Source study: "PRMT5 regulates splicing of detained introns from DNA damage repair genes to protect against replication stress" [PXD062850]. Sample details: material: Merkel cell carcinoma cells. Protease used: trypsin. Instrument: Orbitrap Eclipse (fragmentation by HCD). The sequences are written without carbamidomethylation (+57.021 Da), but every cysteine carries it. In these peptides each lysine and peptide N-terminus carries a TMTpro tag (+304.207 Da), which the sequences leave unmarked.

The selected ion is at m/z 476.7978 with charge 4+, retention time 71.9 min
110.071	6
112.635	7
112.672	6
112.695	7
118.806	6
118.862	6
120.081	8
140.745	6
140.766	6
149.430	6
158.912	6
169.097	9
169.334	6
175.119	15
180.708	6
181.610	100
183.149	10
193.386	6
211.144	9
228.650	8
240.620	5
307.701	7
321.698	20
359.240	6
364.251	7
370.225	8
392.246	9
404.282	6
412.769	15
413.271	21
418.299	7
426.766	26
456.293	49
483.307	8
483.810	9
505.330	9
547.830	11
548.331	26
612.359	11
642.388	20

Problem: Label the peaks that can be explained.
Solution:
* 175.119 = y1
* 359.240 = y3
* 456.293 = y4
* 228.650 = y4++
* 418.299 = b1
* 505.330 = b2
* 642.388 = b3
* 321.698 = b3++
* 370.225 = b4++
* 426.766 = b5++
* 483.307 = b6++
* 547.830 = b7++
* 110.071 = immonium H
* 483.810 = b6++ isotope

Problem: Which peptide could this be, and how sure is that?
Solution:
1. LSHPLLEQLLPALR (confidence 99%)

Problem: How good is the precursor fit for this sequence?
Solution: Taking 476.7968 as the calculated m/z, the error equals +2.2 ppm.

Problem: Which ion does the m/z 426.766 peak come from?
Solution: The ion b5++ accounts for m/z 426.766: the first 5 residues (LSHPL), charge 2+.

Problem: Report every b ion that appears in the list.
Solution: b1, b2, b3, b4, b5, b6 and b7.